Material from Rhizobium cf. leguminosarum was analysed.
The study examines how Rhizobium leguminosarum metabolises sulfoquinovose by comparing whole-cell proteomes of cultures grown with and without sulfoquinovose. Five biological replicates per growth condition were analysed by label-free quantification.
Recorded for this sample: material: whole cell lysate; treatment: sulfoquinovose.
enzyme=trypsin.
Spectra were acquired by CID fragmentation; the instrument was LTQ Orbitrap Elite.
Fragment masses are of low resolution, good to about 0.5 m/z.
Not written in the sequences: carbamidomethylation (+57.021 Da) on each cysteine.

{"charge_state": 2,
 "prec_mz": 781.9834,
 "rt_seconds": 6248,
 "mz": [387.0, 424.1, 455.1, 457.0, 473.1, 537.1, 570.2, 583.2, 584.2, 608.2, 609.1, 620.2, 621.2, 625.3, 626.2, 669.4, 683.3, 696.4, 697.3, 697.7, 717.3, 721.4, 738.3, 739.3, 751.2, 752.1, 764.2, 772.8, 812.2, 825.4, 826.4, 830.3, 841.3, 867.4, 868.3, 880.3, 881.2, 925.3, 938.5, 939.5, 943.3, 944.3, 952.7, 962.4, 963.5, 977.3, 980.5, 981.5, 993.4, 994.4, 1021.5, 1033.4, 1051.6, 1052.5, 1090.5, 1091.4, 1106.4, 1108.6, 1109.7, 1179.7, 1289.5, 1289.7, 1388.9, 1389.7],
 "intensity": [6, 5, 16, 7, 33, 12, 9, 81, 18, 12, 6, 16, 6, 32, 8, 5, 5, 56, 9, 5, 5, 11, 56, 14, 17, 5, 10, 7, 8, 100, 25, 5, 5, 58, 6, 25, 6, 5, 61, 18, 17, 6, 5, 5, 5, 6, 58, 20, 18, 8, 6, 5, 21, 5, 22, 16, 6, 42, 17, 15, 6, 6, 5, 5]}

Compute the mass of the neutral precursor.
Multiplying (m/z − 1.00728) by 2 gives a neutral mass of 1561.952 Da.

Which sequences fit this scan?
- AAQLAGLIEIPVIVR (0.99)

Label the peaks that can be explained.
y3 387.0
b5 455.1
y5 583.2
y5 isotope 584.2
b7-NH3 608.2
b7-NH3 isotope 609.1
b7 625.3
b7 isotope 626.2
y6 696.4
y6 isotope 697.3
b8-NH3 721.4
b8 738.3
b8 isotope 739.3
parent-H2O++ 772.8
y7 825.4
y7 isotope 826.4
b9 867.4
b9 isotope 868.3
y8 938.5
y8 isotope 939.5
b10-H2O 962.4
b10-NH3 963.5
b10 980.5
b10 isotope 981.5
y9 1051.6
y9 isotope 1052.5
y10 1108.6
y10 isotope 1109.7
y11 1179.7
b13 1289.7
b14 1388.9
b14 isotope 1389.7

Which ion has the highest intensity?
At m/z 825.4: y7, corresponding to the last 7 residues (EIPVIVR), charge 1+.